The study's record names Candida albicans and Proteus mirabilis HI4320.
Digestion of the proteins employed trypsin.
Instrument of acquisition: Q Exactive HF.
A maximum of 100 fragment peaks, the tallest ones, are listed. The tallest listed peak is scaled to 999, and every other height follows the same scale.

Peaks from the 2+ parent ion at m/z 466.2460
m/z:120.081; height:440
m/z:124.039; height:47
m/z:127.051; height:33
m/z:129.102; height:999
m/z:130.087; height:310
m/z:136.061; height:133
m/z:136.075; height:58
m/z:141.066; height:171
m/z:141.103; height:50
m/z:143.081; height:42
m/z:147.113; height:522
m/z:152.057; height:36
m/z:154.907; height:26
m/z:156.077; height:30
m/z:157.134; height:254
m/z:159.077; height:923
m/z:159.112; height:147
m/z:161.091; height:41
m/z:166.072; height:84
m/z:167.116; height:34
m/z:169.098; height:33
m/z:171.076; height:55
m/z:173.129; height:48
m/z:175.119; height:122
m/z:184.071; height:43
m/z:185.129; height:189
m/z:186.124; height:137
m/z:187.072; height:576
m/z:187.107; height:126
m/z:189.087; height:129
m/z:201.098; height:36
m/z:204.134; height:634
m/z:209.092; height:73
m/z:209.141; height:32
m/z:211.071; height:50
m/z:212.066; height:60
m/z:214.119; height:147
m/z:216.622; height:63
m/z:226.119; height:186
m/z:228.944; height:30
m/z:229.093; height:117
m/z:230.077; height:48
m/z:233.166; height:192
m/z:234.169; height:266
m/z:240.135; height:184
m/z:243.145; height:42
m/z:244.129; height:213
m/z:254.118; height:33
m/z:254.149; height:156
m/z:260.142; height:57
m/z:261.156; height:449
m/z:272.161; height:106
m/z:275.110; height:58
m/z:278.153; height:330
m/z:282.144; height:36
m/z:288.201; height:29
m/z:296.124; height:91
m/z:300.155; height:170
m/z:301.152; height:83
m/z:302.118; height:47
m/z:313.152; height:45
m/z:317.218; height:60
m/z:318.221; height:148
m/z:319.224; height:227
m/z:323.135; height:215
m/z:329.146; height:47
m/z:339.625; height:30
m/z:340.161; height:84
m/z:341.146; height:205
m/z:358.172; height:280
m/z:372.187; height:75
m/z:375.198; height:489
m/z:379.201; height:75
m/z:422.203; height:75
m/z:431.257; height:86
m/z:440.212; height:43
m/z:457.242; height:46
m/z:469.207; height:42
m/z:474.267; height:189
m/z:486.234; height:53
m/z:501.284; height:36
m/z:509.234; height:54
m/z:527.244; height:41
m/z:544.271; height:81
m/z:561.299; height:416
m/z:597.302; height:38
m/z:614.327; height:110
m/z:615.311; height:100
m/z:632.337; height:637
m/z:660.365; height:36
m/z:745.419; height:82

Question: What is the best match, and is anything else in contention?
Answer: DAIASVNNK
Assignment confidence: firm
Could also be: none found

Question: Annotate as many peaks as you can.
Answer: y1 = 147.113, y2 = 261.156, y3 = 375.198, y4 = 474.267, y5 = 561.299, y6 = 632.337, y7 = 745.419, b2 = 187.072, b3 = 300.155, y1-18 = 129.102, y1-17 = 130.087, y2-18 = 243.145, y2-17 = 244.129, y3-17 = 358.172, y5-17 = 544.271, y6-18 = 614.327, y6-17 = 615.311, b3-18 = 282.144, b5-18 = 440.212, a2 = 159.077, a3 = 272.161, parent-18^2 = 457.242, internal-AI-28 = 157.134, internal-SV-28 = 159.112, internal-SV-18 = 169.098, internal-AI = 185.129, internal-VN-28 = 186.124, internal-SV = 187.107, internal-NN-28 = 201.098, internal-VN = 214.119, internal-NN = 229.093, internal-SVN = 301.152, internal-ASVN = 372.187